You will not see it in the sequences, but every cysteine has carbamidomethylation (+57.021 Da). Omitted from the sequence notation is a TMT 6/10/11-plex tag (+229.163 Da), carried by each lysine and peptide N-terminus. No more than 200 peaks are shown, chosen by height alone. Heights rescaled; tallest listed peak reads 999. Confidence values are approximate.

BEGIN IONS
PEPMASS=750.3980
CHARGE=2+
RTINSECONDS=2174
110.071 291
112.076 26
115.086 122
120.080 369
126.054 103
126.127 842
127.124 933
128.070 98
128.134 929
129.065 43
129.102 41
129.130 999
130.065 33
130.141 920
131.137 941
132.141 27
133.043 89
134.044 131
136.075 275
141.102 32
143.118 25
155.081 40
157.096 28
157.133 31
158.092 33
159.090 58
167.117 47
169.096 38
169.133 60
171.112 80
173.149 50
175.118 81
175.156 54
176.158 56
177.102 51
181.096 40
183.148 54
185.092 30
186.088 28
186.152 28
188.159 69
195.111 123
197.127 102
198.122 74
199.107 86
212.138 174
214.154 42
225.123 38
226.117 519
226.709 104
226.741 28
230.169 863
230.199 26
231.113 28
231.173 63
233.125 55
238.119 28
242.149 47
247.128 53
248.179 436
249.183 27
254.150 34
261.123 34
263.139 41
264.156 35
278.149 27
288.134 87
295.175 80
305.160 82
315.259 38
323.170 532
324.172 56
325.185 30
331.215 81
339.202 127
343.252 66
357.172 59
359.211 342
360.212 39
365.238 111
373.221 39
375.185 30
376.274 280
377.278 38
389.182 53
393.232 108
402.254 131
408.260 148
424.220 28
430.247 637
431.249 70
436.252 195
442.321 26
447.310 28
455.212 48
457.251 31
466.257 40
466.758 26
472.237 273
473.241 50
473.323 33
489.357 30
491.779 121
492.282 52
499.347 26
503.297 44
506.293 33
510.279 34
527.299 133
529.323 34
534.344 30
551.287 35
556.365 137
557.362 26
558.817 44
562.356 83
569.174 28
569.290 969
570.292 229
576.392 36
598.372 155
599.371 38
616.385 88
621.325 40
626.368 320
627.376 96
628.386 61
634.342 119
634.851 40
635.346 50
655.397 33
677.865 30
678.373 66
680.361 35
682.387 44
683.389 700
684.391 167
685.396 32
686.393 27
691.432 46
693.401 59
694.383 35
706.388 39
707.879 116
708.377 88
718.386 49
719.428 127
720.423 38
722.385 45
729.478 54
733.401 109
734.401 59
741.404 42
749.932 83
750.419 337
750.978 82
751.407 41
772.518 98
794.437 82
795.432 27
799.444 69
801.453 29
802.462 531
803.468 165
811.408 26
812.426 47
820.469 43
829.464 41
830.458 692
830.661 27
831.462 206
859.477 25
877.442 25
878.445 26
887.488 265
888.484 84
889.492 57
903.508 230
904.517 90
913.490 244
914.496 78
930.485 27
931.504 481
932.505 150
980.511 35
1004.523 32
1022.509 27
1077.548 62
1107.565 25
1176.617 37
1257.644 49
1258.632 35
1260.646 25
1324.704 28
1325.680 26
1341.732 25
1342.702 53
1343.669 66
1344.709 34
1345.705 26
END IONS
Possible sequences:
- EAPVGFTPPQLD - 99%
Order not fixed by the main ion series: none
Explained peaks: {"129.13": "tag reporter", "569.29": "y5", "131.14": "tag reporter", "127.12": "tag reporter", "128.13": "tag reporter", "130.14": "tag reporter", "230.17": "tag ion", "126.13": "tag reporter", "683.39": "b5", "830.46": "b6", "430.25": "b2", "323.17": "internal PPQ", "802.46": "a6", "931.50": "b7", "120.08": "imm(F)", "359.21": "b1", "626.37": "b4", "472.24": "y4", "913.49": "b7-H2O", "903.51": "a7", "570.29": "y5+i", "831.46": "b6+i", "436.25": "internal PPQL", "684.39": "b5+i", "803.47": "a6+i", "598.37": "a4", "932.51": "b7+i", "527.30": "b3", "402.25": "a2", "134.04": "y1", "339.20": "internal PQL", "627.38": "b4+i", "904.52": "a7+i", "331.22": "a1", "914.50": "b7-H2O+i", "431.25": "b2+i", "231.17": "tag ion+i", "628.39": "b4+2i", "357.17": "y3-H2O", "324.17": "internal PPQ+i", "247.13": "y2", "473.24": "y4+i", "455.21": "y4-NH3", "360.21": "b1+i", "599.37": "a4+i", "254.15": "internal PVG", "655.40": "a5", "685.40": "b5+2i", "375.19": "y3", "325.19": "internal APVG", "424.22": "internal TPPQ", "132.14": "tag reporter+i", "686.39": "b5+3i"}

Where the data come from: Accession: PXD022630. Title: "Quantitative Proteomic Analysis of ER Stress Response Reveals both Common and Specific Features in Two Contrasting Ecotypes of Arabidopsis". Taxonomy: Arabidopsis thaliana. Conditions of this sample: material: whole seedlings. Digestion was done with trypsin. Acquired on Q Exactive with HCD.